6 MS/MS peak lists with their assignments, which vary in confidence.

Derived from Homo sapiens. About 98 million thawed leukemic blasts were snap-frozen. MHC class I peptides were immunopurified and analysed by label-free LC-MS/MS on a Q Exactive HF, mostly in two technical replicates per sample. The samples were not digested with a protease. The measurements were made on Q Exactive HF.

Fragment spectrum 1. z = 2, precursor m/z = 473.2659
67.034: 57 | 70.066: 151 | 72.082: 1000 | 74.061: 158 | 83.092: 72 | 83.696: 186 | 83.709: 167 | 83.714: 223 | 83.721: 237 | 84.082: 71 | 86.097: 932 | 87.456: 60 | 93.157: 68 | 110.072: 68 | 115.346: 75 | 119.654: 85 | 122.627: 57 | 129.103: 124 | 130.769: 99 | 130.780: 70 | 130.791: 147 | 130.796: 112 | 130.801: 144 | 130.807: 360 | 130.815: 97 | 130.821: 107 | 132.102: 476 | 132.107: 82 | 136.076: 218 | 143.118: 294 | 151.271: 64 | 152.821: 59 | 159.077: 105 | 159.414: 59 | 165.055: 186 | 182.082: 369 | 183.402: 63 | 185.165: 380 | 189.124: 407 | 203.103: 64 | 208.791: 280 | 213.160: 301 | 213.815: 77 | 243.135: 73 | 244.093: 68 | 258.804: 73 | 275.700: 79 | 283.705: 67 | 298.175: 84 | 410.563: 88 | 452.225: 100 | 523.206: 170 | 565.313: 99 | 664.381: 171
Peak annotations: -
Sequence: none found
Observed mass: 944.517 Da

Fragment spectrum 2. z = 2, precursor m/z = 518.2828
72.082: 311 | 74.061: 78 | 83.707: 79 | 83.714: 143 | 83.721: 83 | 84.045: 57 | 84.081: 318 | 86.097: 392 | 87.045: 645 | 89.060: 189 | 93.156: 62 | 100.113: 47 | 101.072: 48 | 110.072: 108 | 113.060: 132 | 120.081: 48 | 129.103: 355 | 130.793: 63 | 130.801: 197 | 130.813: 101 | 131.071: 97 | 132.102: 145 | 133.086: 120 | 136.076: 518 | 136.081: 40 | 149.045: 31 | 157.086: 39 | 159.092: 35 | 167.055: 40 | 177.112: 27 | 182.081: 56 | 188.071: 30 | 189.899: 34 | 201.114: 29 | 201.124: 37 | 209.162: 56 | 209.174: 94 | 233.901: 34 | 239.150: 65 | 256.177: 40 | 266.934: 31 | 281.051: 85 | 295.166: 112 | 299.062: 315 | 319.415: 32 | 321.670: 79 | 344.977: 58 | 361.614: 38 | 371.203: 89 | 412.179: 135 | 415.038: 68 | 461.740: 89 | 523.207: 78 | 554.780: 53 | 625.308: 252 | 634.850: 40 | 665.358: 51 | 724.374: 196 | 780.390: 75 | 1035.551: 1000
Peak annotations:
ion	m/z
y1	132.102
y2	295.166
y5	665.358
y6	780.390
b2	256.177
b3	371.203
b5(2+)	321.670
b2-NH3	239.150
b5-NH3	625.308
b6-NH3	724.374
imm(V)	72.082
imm(L/I)	86.097
imm(Y)	136.076
Sequence: VRDRDVYL
Match probability: 80%
Observed mass: 1034.551 Da

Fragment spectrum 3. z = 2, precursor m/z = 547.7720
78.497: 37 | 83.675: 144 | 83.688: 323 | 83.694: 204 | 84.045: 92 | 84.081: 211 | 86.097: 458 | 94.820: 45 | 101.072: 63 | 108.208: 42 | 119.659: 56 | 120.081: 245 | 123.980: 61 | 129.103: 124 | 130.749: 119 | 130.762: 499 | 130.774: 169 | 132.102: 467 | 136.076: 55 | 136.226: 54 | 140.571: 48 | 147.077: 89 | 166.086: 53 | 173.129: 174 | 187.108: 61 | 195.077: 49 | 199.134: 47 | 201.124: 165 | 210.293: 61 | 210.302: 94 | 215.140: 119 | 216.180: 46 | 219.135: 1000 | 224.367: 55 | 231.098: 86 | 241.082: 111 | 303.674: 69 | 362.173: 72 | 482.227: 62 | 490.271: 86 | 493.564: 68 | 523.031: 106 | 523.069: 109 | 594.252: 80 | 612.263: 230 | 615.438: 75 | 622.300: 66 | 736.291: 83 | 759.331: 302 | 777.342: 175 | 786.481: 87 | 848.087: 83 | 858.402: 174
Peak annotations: -
Sequence: unknown
Observed mass: 1093.529 Da

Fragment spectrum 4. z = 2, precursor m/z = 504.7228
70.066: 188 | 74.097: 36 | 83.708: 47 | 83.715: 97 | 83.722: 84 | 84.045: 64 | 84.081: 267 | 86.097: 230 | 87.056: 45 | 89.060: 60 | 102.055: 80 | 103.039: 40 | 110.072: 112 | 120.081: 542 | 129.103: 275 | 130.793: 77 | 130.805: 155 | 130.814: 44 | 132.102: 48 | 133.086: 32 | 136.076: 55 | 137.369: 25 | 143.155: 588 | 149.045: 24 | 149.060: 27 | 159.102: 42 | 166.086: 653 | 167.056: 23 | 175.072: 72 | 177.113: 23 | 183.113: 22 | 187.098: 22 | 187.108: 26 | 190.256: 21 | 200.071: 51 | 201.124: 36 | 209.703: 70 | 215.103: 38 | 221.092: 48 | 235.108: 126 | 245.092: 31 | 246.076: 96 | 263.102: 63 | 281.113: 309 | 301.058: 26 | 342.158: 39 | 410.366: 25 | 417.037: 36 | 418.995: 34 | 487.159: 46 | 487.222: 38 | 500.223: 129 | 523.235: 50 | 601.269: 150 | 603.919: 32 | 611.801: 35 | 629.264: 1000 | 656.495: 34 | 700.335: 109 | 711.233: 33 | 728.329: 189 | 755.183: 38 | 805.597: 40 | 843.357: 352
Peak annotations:
ion	m/z
y1	166.086
y2	281.113
b4	500.223
b5	629.264
b6	728.329
b7	843.357
y2-H2O	263.102
a1	87.056
a5	601.269
a6	700.335
int VD-CO	187.108
int VD	215.103
imm(E-H2O)	84.045
imm(E)	102.055
imm(F)	120.081
Sequence: NRDNEVDF
Match probability: 70%
Observed mass: 1007.431 Da

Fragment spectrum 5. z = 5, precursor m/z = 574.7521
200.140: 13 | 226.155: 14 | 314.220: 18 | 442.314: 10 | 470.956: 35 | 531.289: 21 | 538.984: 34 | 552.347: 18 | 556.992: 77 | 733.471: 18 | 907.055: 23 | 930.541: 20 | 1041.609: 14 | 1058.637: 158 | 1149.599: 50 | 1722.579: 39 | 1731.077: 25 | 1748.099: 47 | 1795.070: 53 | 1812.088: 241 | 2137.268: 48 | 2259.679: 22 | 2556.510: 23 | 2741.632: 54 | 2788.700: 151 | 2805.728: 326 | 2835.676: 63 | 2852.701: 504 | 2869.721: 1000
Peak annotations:
ion	m/z
y14	1812.088
y17	2137.268
y20	2556.510
y22	2741.632
b3	314.220
b4	442.314
b6	733.471
b9	1058.637
y14-CH4SO	1748.099
y14-NH3	1795.070
b9-NH3	1041.609
p	2869.721
Sequence: KGKKYKPLDLRPKKTRAM[Oxidation]RRRLN
Match probability: 60%
Observed mass: 2868.724 Da

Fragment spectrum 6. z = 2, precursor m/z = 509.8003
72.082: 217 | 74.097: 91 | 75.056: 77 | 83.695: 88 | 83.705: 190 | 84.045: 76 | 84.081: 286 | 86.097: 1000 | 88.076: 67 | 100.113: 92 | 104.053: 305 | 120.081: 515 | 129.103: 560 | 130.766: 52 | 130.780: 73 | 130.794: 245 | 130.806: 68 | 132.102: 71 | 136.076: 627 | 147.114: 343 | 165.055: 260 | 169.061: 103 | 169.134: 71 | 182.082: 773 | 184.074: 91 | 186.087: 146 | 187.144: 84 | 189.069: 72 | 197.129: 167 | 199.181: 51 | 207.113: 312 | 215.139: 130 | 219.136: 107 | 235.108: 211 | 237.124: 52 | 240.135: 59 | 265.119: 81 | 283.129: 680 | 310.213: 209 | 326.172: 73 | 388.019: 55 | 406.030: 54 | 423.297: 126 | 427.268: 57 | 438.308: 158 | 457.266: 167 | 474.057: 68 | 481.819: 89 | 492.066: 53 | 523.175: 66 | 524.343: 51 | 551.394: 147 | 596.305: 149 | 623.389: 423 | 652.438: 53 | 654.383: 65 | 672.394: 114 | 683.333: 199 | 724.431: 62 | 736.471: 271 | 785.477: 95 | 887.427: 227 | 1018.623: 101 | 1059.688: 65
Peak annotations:
ion	m/z
y1	182.082
y2	283.129
b2	186.087
b6	623.389
b7	736.471
y2-H2O	265.119
b2-NH3	169.061
int PVI	310.213
int PVIL	423.297
int KPVI	438.308
int PVILT	524.343
imm(V)	72.082
imm(Q-NH3)	84.045
imm(K-NH3)	84.081
imm(L/I)	86.097
imm(Y)	136.076
Sequence: GQKPVILTY
Match probability: 80%
Observed mass: 1017.586 Da